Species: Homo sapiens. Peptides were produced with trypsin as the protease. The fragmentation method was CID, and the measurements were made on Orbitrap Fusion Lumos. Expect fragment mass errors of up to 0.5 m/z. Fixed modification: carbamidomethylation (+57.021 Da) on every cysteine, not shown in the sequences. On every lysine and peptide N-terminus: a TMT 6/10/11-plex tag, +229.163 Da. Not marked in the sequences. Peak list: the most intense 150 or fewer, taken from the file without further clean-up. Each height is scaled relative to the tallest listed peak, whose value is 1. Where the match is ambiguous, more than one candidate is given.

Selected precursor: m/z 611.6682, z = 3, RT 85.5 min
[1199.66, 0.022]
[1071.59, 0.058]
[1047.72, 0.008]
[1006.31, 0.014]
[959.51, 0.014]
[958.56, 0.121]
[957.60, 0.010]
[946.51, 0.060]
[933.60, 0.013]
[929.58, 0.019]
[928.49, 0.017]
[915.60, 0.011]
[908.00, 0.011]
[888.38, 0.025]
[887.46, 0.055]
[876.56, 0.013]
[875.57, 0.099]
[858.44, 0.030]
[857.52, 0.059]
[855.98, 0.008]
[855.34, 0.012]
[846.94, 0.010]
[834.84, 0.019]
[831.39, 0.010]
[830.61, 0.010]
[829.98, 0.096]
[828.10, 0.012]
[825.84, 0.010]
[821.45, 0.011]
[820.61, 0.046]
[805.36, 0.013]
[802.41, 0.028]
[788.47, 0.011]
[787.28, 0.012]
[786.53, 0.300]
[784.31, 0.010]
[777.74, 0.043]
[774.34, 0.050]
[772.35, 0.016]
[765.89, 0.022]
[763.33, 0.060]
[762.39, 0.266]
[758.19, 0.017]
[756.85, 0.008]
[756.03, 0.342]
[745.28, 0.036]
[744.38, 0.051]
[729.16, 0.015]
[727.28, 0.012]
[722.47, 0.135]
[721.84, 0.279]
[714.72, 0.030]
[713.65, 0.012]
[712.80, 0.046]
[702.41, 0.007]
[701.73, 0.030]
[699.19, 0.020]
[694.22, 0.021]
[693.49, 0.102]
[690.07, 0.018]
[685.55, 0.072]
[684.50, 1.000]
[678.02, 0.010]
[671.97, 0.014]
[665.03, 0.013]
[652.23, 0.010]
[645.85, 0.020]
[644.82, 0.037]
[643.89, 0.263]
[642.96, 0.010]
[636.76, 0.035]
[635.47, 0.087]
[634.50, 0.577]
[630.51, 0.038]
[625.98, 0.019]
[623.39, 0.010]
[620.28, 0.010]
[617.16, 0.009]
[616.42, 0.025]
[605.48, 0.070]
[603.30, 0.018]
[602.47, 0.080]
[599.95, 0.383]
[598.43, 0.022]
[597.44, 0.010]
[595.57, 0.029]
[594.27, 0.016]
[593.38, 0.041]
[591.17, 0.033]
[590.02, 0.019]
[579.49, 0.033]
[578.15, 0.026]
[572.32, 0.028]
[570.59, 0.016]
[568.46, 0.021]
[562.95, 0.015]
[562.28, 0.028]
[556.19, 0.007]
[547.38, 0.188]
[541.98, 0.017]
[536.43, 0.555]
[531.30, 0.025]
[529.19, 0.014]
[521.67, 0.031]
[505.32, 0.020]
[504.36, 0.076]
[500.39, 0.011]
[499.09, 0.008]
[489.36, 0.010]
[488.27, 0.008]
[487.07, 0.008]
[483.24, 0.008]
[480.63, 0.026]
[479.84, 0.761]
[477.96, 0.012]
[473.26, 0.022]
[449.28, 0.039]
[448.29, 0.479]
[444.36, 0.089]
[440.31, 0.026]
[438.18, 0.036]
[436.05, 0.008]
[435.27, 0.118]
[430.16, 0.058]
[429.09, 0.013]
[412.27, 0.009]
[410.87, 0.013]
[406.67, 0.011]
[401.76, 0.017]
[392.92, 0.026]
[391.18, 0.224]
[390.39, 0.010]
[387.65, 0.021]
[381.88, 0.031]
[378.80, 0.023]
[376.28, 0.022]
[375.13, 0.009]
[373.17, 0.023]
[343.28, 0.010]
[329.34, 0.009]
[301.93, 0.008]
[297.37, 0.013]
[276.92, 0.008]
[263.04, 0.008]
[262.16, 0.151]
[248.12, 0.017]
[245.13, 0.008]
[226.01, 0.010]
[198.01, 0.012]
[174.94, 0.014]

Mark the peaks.
262.16 y_2 | 391.18 y_3 | 448.29 y_4 | 547.38 y_5 | 634.50 y_6 | 762.39 y_7 | 875.57 y_8 | 438.18 y_8++ | 946.51 y_9 | 531.30 b_3 | 630.51 b_4 | 887.46 b_7 | 444.36 b_7++ | 958.56 b_8 | 479.84 b_8++ | 1071.59 b_9 | 536.43 b_9++ | 1199.66 b_10 | 643.89 b_11++ | 693.49 b_12++ | 721.84 b_13++ | 786.53 b_14++ | 829.98 b_15++ | 616.42 y_6-H2O | 744.38 y_7-H2O | 857.52 y_8-H2O | 684.50 b_12-H2O++ | 449.28 y_4 M+1 | 635.47 y_6 M+1 | 763.33 y_7 M+1 | 876.56 y_8 M+1 | 888.38 b_7 M+1 | 959.51 b_8 M+1

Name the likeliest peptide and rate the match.
1) SDVVGSLALQSVGESR, probability 0.99

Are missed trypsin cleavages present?
None were missed.

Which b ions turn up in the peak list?
b3, b4, b7, b8, b9, b10, b11, b12, b13, b14 and b15.

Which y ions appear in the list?
y2, y3, y4, y5, y6, y7, y8 and y9.

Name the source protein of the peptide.
NGFI-A-binding protein 1 (NAB1, Q13506), residues 144 to 159.